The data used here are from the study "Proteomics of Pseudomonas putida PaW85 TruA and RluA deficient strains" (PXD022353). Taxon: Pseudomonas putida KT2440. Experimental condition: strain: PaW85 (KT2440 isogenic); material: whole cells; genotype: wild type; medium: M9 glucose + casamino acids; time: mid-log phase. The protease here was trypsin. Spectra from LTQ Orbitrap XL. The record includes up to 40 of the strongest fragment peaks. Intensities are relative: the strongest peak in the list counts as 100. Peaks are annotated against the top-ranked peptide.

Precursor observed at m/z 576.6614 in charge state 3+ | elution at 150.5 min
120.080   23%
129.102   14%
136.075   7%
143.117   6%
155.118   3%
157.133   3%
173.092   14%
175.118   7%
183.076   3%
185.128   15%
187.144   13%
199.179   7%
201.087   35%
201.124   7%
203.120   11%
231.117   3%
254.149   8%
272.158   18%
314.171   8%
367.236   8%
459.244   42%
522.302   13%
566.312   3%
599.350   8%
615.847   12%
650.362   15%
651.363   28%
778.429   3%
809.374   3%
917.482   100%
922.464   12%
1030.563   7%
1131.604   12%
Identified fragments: y8 at 917.48, y8 2+ at 459.24, y9 +I at 1030.56, y10 +T at 1131.60, y10 2+ at 566.31, y11 2+ +V at 615.85, y12 2+ +A at 651.36, b2 +EA at 201.09, b3 +I at 314.17, y1-H2O at 129.10, b2-H2O at 183.08, a2 at 173.09, int(AI-CO) at 157.13, int(AI) at 185.13, int(VT) at 201.12, int(AVT-H2O) at 254.15, int(AVT) at 272.16, Imm-F at 120.08
Sequence: EAIIAVTIPERPGSFK
Conf.: probable, 90%
Mods: none | Calculated monoisotopic mass: 1726.9618 Da | Mass error: +0.3 ppm | Explained intensity: 75% | Residues the ladder does not order: E1-A2, P9-K16